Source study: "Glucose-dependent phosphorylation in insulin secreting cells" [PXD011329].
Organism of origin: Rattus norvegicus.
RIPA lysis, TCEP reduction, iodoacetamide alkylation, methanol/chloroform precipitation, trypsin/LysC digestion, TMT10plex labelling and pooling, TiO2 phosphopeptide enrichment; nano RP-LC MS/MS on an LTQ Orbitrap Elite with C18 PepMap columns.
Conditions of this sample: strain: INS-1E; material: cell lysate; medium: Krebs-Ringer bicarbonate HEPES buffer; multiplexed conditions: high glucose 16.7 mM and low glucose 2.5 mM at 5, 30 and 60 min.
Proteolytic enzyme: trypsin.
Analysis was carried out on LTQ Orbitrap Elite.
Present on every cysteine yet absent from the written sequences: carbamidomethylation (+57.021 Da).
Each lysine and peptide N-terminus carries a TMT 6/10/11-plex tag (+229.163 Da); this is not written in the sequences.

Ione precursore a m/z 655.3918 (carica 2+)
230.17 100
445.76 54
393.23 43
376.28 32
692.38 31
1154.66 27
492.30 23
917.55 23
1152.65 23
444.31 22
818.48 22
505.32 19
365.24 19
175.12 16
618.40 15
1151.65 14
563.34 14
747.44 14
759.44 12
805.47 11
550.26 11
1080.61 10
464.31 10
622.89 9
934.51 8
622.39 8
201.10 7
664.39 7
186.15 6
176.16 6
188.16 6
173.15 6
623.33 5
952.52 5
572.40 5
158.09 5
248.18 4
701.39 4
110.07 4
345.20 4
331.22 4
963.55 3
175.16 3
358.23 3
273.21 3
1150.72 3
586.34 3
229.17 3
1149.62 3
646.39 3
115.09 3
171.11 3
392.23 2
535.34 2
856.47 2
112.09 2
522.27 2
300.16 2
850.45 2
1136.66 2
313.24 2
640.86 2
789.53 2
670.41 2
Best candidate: YVAEIEK
Probability correct: 99%
Modified residues: only the fixed ones
Chemical formula: C55[13C]8H102N10[15N]2O17
Calculated mass: 1308.7695 Da
Precursor mass error: -0.3 ppm
Bond coverage: 6 of 6
Organism: Rattus norvegicus
Peaks accounted for:
230.17 100 <tag ion>
445.76 54 <none>
393.23 43 <b1>
376.28 32 <y1>
692.38 31 <b4>
1154.66 27 <none>
492.30 23 <b2>
917.55 23 <y6>
1152.65 23 <none>
444.31 22 <none>
818.48 22 <y5>
505.32 19 <y2>
365.24 19 <a1>
175.12 16 <none>
618.40 15 <y3>
1151.65 14 <none>
563.34 14 <b3>
747.44 14 <y4>
759.44 12 <none>
805.47 11 <b5>
550.26 11 <none>
1080.61 10 <none>
464.31 10 <a2>
622.89 9 <none>
934.51 8 <b6>
622.39 8 <none>
201.10 7 <none>
664.39 7 <a4>
186.15 6 <none>
176.16 6 <none>
188.16 6 <none>
173.15 6 <none>
623.33 5 <none>
952.52 5 <none>
572.40 5 <none>
158.09 5 <none>
248.18 4 <none>
701.39 4 <none>
110.07 4 <none>
345.20 4 <none>
331.22 4 <none>
963.55 3 <none>
175.16 3 <none>
358.23 3 <none>
273.21 3 <none>
1150.72 3 <none>
586.34 3 <none>
229.17 3 <none>
1149.62 3 <none>
646.39 3 <p-H2O^2>
115.09 3 <none>
171.11 3 <none>
392.23 2 <none>
535.34 2 <a3>
856.47 2 <none>
112.09 2 <none>
522.27 2 <none>
300.16 2 <int VAE>
850.45 2 <none>
1136.66 2 <none>
313.24 2 <none>
640.86 2 <none>
789.53 2 <none>
670.41 2 <none>